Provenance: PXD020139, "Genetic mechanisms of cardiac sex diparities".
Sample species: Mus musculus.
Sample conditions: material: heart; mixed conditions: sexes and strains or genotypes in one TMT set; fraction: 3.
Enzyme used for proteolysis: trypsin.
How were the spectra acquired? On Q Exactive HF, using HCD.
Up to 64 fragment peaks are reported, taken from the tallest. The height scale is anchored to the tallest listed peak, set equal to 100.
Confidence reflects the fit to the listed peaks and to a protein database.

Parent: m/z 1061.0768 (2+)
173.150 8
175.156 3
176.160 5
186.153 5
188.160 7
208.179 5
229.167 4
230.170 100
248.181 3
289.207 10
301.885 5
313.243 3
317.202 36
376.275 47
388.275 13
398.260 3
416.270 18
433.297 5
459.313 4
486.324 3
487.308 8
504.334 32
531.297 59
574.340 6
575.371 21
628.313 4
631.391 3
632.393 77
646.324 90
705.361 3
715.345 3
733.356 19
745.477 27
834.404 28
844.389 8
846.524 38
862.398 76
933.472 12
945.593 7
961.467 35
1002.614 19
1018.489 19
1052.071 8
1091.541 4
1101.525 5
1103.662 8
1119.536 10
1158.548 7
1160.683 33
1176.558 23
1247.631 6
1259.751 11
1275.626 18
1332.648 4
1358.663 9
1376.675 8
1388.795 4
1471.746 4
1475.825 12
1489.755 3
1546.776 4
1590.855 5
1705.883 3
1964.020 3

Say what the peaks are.
376.275: y1, 504.334: y2, 575.371: y3, 632.393: y4, 745.477: y5, 846.524: y6, 945.593: y7, 1002.614: y8, 1103.662: y9, 1160.683: y10, 1259.751: y11, 1388.795: y12, 1475.825: y13, 1590.855: y14, 1705.883: y15, 317.202: b1, 416.270: b2, 531.297: b3, 646.324: b4, 733.356: b5, 862.398: b6, 961.467: b7, 1018.489: b8, 1119.536: b9, 1176.558: b10, 1275.626: b11, 1376.675: b12, 1489.755: b13, 1546.776: b14, 486.324: y2-H2O, 487.308: y2-NH3, 398.260: b2-H2O, 628.313: b4-H2O, 715.345: b5-H2O, 844.389: b6-H2O, 1101.525: b9-H2O, 1158.548: b10-H2O, 1358.663: b12-H2O, 1471.746: b13-H2O, 289.207: a1, 388.275: a2, 705.361: a5, 834.404: a6, 933.472: a7, 1091.541: a9, 1247.631: a11, 1052.071: precursor-H2O(2+), 230.170: intact tag

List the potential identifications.
[+229.1629]-SVDDSEVGTGVTIGAQK[+229.1629] (secure, 99%)

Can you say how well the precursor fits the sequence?
The m/z calculates to 1061.0756, so the error is +1.1 ppm.

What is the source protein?
Titin (Ttn, A2ASS6), residues 3784 to 3800.